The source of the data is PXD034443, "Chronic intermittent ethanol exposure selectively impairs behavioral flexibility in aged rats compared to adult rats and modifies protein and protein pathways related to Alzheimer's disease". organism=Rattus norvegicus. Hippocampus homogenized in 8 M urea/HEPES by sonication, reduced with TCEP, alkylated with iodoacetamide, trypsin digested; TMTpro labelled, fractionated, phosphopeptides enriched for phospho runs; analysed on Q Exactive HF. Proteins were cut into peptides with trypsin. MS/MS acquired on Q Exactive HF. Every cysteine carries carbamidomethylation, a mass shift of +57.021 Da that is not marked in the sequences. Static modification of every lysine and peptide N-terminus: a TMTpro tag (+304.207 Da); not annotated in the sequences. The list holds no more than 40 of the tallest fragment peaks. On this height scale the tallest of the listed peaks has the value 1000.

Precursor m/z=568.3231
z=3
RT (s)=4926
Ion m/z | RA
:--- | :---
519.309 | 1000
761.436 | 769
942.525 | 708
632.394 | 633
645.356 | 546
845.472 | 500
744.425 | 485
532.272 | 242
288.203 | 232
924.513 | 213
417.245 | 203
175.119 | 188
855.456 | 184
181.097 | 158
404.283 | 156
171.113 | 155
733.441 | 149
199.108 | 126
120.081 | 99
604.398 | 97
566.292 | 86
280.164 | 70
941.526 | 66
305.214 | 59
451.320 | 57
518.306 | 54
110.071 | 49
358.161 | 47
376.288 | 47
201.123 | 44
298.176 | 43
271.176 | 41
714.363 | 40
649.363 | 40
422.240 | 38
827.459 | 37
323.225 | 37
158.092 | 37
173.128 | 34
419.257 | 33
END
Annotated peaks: y1-NH3 at 158.092, internal PT-CO at 171.113, internal TV-CO at 173.128, y1 at 175.119, internal PT-H2O at 181.097, internal PT at 199.108, internal TV at 201.123, y2-NH3 at 271.176, internal PTV-H2O at 280.164, y2 at 288.203, internal PTV at 298.176, tag ion at 305.214, internal DLE at 358.161, a1 at 376.288, b1 at 404.283, y3 at 417.245, b2 at 519.309, y4 at 532.272, a3 at 604.398, b3 at 632.394, y5 at 645.356, a4 at 733.441, y6 at 744.425, b4 at 761.436, y7-H2O at 827.459, y7 at 845.472, y8-H2O at 924.513, b6-H2O at 941.526, y8 at 942.525
Proposed peptide: VDLEPTVIDEIR
Assignment confidence: 99%
Modifications: only the fixed ones
Molecular formula: C69[13C]7H128N16[15N]2O25
Calculated mass: 1701.9474 Da
Precursor mass error: +0.1 ppm
From protein: Tubulin alpha-4A chain (Tuba4a, Q5XIF6)
Location: 68-79
Cleavage: one end was not made by the enzyme